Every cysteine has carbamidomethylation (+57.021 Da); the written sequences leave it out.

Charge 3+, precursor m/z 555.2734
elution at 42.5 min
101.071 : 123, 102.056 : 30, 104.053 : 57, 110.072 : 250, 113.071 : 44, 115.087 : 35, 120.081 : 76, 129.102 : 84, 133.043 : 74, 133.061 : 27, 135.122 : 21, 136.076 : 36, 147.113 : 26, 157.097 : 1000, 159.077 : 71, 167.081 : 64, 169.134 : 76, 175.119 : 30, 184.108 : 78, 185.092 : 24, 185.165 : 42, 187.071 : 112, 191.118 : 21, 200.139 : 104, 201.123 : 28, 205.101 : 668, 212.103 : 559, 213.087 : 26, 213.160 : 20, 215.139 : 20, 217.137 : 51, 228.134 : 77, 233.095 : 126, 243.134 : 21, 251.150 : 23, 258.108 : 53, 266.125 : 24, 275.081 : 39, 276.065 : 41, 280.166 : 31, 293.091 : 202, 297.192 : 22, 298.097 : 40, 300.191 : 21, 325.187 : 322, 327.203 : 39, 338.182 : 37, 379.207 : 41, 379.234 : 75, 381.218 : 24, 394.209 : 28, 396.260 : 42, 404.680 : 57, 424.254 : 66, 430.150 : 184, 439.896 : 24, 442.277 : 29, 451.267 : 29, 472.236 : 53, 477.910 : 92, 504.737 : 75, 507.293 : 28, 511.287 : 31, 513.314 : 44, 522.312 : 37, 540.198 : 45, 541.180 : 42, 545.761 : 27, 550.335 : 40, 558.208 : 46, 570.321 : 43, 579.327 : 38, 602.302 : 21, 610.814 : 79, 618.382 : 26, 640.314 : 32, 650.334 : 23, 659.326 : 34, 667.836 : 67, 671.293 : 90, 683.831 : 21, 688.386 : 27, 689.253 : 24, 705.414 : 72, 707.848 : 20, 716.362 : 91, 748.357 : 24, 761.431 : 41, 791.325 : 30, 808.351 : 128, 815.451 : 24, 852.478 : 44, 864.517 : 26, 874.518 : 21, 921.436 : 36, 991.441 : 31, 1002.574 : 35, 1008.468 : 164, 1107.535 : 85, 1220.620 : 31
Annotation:
y(1) +N: 133.061
y(2) +C: 293.091
y(3) +H: 430.150
y(4) +Q: 558.208
y(5) +L: 671.293
y(6) +H: 808.351
y(6)++: 404.680
y(7) +L: 921.436
y(8) +S: 1008.468
y(8)++: 504.737
y(9) +V: 1107.535
y(10) +L: 1220.620
y(10)++: 610.814
y(11)++ +N: 667.836
y(12)++ +P: 716.362
y(12)+++: 477.910
b(2) +TM: 233.095
y(2)-H2O: 275.081
y(2)-NH3: 276.065
y(4)-H2O: 540.198
y(4)-NH3: 541.180
y(6)-NH3: 791.325
y(8)-NH3: 991.441
y(9)-NH3++: 545.761
y(10)-NH3++: 602.302
y(11)-NH3++: 659.326
y(12)-NH3++: 707.848
a(2): 205.101
int(LVS): 300.191
int(PNL): 325.187
int(NLV): 327.203
int(SLH): 338.182
int(HLQ): 379.207
int(PNLV): 424.254
int(SLHL): 451.267
int(PNLVS): 511.287
imm Q: 101.071
imm M: 104.053
imm H: 110.072
imm C(cam): 133.043
Matches:
1. TMPNLVSLHLQHCN (99%)
Modifications: only the fixed ones
Molecular formula: C70H114N22O21S2
Calculated monoisotopic mass: 1662.7970 Da
Mass error: +0.8 ppm
Bond coverage: 12 of 13
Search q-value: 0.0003
Taxon: Mus musculus
Termini: one end was not made by the enzyme

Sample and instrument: The specimen is from Mus musculus. The sample: treatment: pulsed SILAC heavy lysine diet. Peptides were generated by digestion with trypsin. MS2 fragmentation method: HCD.